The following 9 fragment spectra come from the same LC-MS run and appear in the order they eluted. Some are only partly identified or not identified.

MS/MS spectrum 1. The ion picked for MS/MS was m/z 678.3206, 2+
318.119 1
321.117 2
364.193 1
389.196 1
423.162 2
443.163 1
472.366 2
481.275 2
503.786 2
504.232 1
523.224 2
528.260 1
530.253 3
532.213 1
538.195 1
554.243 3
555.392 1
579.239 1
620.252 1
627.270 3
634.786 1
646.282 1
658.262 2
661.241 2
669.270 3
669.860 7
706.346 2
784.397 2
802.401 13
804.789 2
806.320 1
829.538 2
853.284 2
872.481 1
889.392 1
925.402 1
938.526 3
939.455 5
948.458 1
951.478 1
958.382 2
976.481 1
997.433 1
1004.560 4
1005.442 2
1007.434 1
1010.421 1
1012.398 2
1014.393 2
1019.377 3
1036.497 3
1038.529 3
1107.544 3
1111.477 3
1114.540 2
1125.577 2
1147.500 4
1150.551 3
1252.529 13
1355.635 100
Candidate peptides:
#1 GMEVHPDEGGVTK	55%
#2 another sequence or form	45%
Ion assignments: 554.243 (b5), 784.397 (y8-18), 802.401 (y8), 939.455 (y9), 1038.529 (y10), 1150.551 (y11-17), 1355.635 (parent)

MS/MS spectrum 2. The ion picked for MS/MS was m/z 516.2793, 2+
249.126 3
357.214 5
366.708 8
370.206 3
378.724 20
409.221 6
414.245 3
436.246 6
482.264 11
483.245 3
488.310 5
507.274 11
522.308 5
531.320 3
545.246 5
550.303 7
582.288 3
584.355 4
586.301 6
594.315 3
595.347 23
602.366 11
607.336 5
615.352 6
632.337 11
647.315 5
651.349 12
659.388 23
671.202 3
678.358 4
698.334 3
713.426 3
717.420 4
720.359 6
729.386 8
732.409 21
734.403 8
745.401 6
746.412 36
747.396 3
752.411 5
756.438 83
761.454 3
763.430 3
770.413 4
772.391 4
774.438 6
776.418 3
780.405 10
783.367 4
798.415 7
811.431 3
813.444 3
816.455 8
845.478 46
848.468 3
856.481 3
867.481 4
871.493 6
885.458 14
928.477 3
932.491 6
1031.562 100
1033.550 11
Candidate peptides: unknown

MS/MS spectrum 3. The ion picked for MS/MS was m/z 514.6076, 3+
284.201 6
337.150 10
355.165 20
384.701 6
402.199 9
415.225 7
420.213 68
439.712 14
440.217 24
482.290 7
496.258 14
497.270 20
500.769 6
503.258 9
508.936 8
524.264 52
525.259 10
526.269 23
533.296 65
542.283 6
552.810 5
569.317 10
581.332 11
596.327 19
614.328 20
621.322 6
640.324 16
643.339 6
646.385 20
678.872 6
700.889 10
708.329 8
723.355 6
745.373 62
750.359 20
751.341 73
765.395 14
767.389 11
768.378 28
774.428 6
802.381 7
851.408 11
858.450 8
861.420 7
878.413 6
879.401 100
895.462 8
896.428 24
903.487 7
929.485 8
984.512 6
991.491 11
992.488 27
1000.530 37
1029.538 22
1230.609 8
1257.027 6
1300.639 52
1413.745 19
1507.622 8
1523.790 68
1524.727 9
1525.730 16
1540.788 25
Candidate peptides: none found

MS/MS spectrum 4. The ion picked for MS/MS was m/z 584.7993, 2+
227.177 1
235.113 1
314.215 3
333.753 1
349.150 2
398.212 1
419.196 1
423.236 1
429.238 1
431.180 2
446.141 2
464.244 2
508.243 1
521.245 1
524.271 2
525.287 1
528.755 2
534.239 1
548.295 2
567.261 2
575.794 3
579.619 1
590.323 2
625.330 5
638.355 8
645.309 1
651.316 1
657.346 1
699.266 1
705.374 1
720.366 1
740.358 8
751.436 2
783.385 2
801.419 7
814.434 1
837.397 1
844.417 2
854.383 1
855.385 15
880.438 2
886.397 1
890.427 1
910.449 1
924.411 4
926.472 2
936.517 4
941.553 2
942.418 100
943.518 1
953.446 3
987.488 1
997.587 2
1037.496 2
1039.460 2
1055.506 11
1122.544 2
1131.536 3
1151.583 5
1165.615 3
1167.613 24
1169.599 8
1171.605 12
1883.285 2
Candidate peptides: no peptide assigned

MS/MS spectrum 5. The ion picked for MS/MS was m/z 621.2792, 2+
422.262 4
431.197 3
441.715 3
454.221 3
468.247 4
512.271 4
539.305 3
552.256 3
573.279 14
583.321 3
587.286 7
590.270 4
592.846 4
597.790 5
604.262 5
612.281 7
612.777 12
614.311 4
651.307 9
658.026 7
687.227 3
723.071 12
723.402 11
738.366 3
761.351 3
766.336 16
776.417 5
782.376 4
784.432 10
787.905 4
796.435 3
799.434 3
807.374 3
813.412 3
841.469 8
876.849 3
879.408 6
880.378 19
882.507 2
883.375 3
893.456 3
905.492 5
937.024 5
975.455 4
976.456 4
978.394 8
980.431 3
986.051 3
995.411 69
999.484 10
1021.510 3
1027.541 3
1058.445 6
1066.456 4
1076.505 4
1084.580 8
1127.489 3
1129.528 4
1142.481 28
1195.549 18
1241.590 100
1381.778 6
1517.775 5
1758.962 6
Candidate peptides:
#1 VFDNDDDFVR	90%
Mods: none | Theoretical neutral mass: 1240.5360 Da | Residues the ladder does not order: D6-R10
Ion assignments: 612.281 (parent-18^2), 651.307 (y5), 766.336 (y6), 880.378 (y7), 978.394 (y8-17), 995.411 (y8), 1142.481 (y9)

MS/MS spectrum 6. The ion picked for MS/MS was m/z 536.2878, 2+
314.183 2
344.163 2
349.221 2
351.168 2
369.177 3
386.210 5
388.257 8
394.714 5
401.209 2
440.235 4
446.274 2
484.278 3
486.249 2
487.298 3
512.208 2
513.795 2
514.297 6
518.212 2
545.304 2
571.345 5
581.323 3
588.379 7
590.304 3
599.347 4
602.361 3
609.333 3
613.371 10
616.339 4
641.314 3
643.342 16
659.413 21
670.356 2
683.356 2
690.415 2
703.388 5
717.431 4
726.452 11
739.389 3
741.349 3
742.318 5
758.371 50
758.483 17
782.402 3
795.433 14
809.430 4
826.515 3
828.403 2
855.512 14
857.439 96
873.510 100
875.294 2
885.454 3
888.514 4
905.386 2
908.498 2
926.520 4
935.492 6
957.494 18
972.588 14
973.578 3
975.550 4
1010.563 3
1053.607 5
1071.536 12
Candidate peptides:
#1 TIVDELEPR	85%
#2 another sequence or form	15%
Mods: none | Theoretical neutral mass: 1070.5608 Da | Residues the ladder does not order: T1-I2, E7-R9
Ion assignments: 401.209 (y3), 514.297 (y4), 643.342 (y5), 741.349 (y6-17), 758.371 (y6), 782.402 (b7-18), 857.439 (y7)
Further peaks fit a co-eluting peptide: VVDVATVLQK (2+, m/z 536.33): 388.257 (y3), 484.278 (b5), 659.413 (y6), 758.483 (y7), 873.510 (y8)

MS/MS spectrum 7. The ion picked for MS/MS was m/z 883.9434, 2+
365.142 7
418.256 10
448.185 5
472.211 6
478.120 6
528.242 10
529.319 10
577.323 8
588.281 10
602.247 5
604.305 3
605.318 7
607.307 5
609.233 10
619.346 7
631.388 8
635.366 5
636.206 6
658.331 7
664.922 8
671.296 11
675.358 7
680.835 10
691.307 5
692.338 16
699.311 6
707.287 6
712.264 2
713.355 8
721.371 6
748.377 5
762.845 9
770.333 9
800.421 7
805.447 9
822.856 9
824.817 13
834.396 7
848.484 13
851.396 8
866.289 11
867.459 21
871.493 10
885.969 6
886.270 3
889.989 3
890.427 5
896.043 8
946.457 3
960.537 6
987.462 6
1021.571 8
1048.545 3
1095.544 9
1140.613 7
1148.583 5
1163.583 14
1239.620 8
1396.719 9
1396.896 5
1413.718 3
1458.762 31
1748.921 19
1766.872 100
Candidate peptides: unassigned

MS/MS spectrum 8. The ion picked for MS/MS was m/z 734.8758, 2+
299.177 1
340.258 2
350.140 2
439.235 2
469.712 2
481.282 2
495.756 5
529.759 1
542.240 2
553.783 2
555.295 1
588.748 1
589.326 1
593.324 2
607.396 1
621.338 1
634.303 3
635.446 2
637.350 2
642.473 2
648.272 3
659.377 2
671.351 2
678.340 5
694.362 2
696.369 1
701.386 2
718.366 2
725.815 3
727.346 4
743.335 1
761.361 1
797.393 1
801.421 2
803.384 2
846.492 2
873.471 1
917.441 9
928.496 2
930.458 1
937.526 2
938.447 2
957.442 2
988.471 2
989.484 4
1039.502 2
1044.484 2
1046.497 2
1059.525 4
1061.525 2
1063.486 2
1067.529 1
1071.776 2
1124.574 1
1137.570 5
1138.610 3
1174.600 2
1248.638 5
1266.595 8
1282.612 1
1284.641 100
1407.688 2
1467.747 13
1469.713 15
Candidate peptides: unidentified

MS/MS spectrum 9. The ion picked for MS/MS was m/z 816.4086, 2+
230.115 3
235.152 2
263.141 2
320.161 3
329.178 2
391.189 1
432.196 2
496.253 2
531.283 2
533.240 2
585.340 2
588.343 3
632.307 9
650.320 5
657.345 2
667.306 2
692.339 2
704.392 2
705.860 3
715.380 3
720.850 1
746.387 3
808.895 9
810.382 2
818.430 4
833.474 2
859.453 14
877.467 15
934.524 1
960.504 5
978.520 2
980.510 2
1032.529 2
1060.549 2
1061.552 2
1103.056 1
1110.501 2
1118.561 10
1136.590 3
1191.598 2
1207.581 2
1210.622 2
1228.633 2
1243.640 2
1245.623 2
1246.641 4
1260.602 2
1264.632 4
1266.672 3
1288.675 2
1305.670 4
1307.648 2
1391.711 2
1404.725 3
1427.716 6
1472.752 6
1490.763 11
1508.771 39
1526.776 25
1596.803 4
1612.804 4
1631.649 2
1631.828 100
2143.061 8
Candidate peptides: not identified

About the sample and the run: The sample was obtained from Phytophthora nicotianae. Flagella and cell bodies separated, membrane proteins enriched (Mem-PER kit), SDS-PAGE gel bands trypsin-digested, C18 desalted; nanoElute C18 Aurora column, timsTOF Pro, positive DDA-PASEF, PEAKS label-free quantification. Sample conditions: material: zoospore flagella membrane fraction; time: zoospore stage; medium: V8 liquid medium, then 2% water agar for 7 days, zoospores released in water; extract: membrane-enriched (Mem-PER), SDS-PAGE gel band in-gel tryptic digest. The peptides result from digestion with trypsin. Acquired on timsTOF Pro.